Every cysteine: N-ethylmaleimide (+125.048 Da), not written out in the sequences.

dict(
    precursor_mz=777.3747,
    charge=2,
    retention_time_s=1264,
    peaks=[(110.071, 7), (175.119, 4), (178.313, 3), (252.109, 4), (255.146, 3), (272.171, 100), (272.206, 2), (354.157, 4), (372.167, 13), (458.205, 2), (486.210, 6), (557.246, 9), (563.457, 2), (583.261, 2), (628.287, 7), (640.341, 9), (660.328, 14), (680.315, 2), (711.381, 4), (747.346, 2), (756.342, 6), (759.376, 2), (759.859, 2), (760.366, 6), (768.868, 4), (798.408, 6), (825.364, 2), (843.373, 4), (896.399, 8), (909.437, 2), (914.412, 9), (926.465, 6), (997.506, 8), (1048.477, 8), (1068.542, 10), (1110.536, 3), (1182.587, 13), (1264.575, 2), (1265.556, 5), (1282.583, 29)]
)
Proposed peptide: AYHNAAQSAPVGDPR (0.99)
Modifications: none
Calculated mass: 1552.7383 Da
Explained intensity: 91%
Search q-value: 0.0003
Stretches of unproven order: A1-Y2, P10-V11, G12-D13
Ion assignments: Imm-H = 110.071 | y1 = 175.119 | int. HN = 252.109 | y2-NH3 = 255.146 | y2 = 272.171 | b3-H2O = 354.157 | b3 = 372.167 | b4 = 486.210 | b5 = 557.246 | b6 = 628.287 | y6 = 640.341 | y13(2+) = 660.328 | y7 = 711.381 | b7 = 756.342 | precursor-NH3(2+) = 768.868 | y8 = 798.408 | b8-H2O = 825.364 | b8 = 843.373 | b9-H2O = 896.399 | y9-NH3 = 909.437 | b9 = 914.412 | y9 = 926.465 | y10 = 997.506 | y11 = 1068.542 | b11 = 1110.536 | y12 = 1182.587 | b13-H2O = 1264.575 | b13-NH3 = 1265.556 | b13 = 1282.583

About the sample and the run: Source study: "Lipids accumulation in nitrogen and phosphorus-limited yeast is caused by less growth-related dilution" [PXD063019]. Species listed for the study: Yarrowia lipolytica and Rhodotorula toruloides. Sample conditions: strain: IFO0880; material: cells; method: label-free data-dependent acquisition, Orbitrap Fusion Lumos. Protein digestion was performed with trypsin. Fragmentation by HCD.